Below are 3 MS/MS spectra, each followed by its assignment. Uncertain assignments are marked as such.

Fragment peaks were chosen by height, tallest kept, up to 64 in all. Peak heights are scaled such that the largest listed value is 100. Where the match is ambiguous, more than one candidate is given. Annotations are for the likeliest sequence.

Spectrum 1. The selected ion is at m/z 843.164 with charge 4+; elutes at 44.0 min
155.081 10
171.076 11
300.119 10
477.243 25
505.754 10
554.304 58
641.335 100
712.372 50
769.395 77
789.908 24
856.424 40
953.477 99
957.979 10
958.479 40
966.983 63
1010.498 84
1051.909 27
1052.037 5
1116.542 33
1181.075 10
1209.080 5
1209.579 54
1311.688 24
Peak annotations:
554.304: y6
641.335: y7 +S
712.372: y8 +A
769.395: y9 +G
856.424: y10 +S
953.477: y11 +P
477.243: y11²⁺
1010.498: y12 +G
505.754: y12²⁺
1311.688: b13
789.908: b16²⁺ +PP(ox)G
966.983: b20²⁺
1116.542: b23²⁺ +P(ox)GE
1209.080: b25²⁺ +QG
957.979: b20-H2O²⁺
958.479: b20-NH3²⁺
155.081: int(GP)
171.076: int(P(ox)G)
300.119: int(P(ox)GE)
Assignment: GIKGH(ox)RGFSGLQGPP(ox)GPP(ox)GSP(ox)GEQGPSGASGPAGPR, 0.15 or GIKGHRGFSGLQGP(ox)P(ox)GPP(ox)GSP(ox)GEQGPSGASGPAGPR, 0.15 or none of these, 0.70
These differ only in where the modification sits.

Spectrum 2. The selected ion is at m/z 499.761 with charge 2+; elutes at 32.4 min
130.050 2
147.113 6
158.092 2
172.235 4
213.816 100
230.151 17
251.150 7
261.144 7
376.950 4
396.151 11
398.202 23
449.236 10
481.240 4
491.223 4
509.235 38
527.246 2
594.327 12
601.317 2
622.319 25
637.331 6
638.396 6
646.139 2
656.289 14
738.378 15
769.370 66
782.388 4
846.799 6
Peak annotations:
261.144: y2 +LE
398.202: y3 +H
527.246: y4 +E
656.289: y5 +E
769.370: y6 +L
449.236: y7²⁺ +K
230.151: b2 +TK
601.317: b5 +LEE
738.378: b6 +H
130.050: y1-H2O
509.235: y4-H2O
251.150: int(HL)
396.151: int(EEH)
Assignment: TKLEEHLE, 0.99
Formula: C43H71N11O16

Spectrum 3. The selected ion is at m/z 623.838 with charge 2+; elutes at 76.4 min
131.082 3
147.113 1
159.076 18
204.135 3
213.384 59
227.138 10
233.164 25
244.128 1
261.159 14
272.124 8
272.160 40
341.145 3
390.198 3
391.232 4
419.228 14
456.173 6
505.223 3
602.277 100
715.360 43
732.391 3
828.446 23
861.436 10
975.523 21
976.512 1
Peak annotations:
147.113: y1 +K
390.198: y3 +QD
505.223: y4 +D
602.277: y5 +P
715.360: y6 +L
828.446: y7 +I
159.076: b2 +SA
272.160: b3 +L
419.228: b4 +F
244.128: y2-H2O
131.082: a2
391.232: a4
233.164: int(LF-CO)
261.159: int(LF)
341.145: int(PDQ)
456.173: int(PDQD)
Assignment: SALFILPDQDK, 0.99
Formula: C57H91N13O18

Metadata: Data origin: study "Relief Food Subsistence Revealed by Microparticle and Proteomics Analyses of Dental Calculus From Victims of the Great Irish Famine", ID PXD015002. Material from Homo sapiens was analysed. Decalcified dental calculus extracted in an ancient protein clean lab, digested by modified FASP with trypsin; LC-MS/MS on Q Exactive HF coupled to ACQUITY UPLC M-Class. Proteolysis: trypsin.